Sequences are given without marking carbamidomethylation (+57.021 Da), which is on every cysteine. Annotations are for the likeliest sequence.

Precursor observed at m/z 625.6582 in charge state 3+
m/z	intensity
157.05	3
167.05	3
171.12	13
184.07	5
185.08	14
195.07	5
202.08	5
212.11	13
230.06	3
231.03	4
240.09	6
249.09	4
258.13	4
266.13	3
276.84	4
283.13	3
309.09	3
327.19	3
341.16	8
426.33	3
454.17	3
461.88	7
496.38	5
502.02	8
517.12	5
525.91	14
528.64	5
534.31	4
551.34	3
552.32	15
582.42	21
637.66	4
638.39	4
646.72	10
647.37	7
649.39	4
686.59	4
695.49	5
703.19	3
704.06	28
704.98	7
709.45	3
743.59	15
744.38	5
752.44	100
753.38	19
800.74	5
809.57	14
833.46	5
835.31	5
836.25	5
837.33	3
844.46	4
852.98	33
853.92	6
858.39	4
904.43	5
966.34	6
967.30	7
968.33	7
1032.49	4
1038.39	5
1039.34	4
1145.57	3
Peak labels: 185.08 = y1+ +R[Label:13C(6)15N(4)]; 552.32 = y4+ +SNR[Label:13C(6)15N(4)]; 461.88 = y8++; 525.91 = y9++ +Q; 582.42 = y10++ +L; 646.72 = y11++ +E; 704.06 = y12++ +N; 752.44 = y13++ +P; 502.02 = y13+++; 809.57 = y14++ +N; 852.98 = y15++ +S; 171.12 = b2+ +GL; 258.13 = b3+ +S; 649.39 = y5-H2O+; 833.46 = y7-H2O+; 743.59 = y13-H2O++; 240.09 = b3-H2O+; 230.06 = a3+
ID: GLSNPNELQAAIDSNR[Label:13C(6)15N(4)]R[Label:13C(6)15N(4)]
Chance of being right: 99%
Lower-ranked matches: none
Monoisotopic mass: 1873.9509 Da; Matched intensity: 58%; Precursor neutral mass: 1873.953 Da; Residues whose order the peaks leave open: G1-L2, A10-D13, S14-R16

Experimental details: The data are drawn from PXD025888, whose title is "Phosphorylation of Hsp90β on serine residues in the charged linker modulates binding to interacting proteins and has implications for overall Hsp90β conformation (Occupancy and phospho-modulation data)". Species of origin: Homo sapiens. Instrument: Orbitrap Fusion. Fragment masses are of low resolution, good to about 0.5 m/z.